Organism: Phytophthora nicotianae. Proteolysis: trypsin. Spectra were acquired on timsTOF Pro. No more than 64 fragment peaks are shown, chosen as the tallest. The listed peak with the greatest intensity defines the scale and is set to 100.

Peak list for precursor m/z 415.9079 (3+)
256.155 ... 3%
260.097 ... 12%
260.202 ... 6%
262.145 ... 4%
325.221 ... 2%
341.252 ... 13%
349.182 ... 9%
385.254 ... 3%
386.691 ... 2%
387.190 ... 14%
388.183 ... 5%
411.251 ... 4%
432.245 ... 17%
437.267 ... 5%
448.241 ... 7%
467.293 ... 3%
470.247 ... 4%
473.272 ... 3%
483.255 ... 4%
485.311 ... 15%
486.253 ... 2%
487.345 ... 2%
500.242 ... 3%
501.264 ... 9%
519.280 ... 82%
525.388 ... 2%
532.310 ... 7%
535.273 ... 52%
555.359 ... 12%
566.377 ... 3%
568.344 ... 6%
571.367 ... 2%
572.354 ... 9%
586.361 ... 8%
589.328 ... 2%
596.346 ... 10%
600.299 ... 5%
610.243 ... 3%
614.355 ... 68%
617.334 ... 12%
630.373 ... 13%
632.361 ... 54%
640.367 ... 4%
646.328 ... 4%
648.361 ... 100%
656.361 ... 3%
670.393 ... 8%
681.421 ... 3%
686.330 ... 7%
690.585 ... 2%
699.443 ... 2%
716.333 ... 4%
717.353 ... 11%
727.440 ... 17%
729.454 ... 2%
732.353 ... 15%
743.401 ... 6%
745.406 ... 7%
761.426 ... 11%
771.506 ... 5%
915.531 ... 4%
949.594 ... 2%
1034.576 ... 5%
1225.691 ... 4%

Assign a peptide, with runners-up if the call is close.
KVLSGELSGDLK (prob. 0.99)

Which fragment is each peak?
260.202 -> y2, 341.252 -> b3, 387.190 -> int(LSGE), 432.245 -> y4, 467.293 -> b5-18, 485.311 -> b5, 501.264 -> y5-18, 519.280 -> y5, 586.361 -> a6, 596.346 -> b6-18, 614.355 -> b6, 632.361 -> y6, 699.443 -> a7, 727.440 -> b7, 743.401 -> y7-18

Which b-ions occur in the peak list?
b3, b5, b6 and b7.

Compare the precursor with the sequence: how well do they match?
The calculated m/z comes out at 415.9065, for an error of +3.4 ppm.

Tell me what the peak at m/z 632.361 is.
Identity of m/z 632.361: y6 - the last 6 residues (LSGDLK), charge 1+.